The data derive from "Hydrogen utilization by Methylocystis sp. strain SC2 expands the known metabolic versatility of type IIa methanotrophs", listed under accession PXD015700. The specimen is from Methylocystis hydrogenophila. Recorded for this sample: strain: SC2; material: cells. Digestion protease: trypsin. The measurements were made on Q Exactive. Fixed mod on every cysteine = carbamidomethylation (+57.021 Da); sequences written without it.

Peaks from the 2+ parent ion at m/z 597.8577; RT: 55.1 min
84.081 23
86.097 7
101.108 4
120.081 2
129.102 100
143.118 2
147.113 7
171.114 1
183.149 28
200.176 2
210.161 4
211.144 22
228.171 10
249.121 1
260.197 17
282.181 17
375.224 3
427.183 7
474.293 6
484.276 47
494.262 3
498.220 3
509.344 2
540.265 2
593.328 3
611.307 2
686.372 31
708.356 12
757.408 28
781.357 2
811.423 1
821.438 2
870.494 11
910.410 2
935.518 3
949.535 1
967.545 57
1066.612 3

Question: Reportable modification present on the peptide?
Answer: Modifications to report: none.

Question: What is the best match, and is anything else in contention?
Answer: KVPLAPDVDLK - near certain

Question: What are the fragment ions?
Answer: 147.11 [y1 +K], 260.20 [y2 +L], 375.22 [y3 +D], 474.29 [y4 +V], 686.37 [y6 +PD], 757.41 [y7 +A], 870.49 [y8 +L], 967.55 [y9 +P], 484.28 [y9^2], 1066.61 [y10 +V], 228.17 [b2 +KV], 509.34 [b5 +PLA], 935.52 [b9], 129.10 [y1-H2O], 949.54 [y9-H2O], 210.16 [b2-H2O], 211.14 [b2-NH3], 101.11 [a1], 200.18 [a2], 282.18 [internal-PLA], 427.18 [internal-PDVD], 494.26 [internal-PLAPD], 540.27 [internal-PDVDL], 593.33 [internal-PLAPDV], 84.08 [Imm-K-NH3], 86.10 [Imm-L/I]

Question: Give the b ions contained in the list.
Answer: b2, b5 and b9.

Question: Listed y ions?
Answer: y1, y2, y3, y4, y6, y7, y8, y9 and y10.